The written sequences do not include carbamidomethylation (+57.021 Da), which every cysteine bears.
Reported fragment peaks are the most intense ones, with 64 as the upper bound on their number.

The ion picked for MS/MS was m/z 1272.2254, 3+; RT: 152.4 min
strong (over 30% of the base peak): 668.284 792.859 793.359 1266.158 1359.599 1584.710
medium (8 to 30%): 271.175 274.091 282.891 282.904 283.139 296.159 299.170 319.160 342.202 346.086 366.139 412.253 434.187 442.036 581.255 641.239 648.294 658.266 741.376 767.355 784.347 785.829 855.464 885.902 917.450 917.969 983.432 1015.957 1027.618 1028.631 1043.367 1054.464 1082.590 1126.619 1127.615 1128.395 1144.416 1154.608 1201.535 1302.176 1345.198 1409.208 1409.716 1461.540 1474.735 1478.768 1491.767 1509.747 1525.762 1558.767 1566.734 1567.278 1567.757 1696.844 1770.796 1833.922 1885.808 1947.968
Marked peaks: y3 = 319.160, y4 = 434.187, y5 = 581.255, y6 = 668.284, y7 = 767.355, y9 = 983.432, y10 = 1054.464, y11 = 1201.535, y13 = 1359.599, y15 = 1584.710, y15^2+ = 792.859, y16 = 1770.796, y16^2+ = 885.902, y17 = 1885.808, b3 = 296.159, b6 = 641.239, b9 = 1043.367, b10 = 1144.416, y15-NH3^2+ = 784.347, internal-PQG = 283.139, internal-LLD = 342.202, internal-DDD = 346.086, y15^2+ M+1 = 793.359
Proposed sequence: [Gln->pyro-Glu]-QAIDDDCNQTGQMTAALLDWPQGTFASEVSFDGDK
Confidence: 90%
Not ruled out: nothing close
Mods: cyclisation to pyroglutamate on the N-terminus
Matched intensity: 49%
Bonds covered: 16 of 34
Species: Sparus aurata
Stretches of unproven order: Q1-I3, C7-Q9, G11-L18, P21-Q22, G23-T24, S27-E28, G33-K35

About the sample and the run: Biological source: Sparus aurata. Protease for the digest: trypsin. MS instrument: Q Exactive.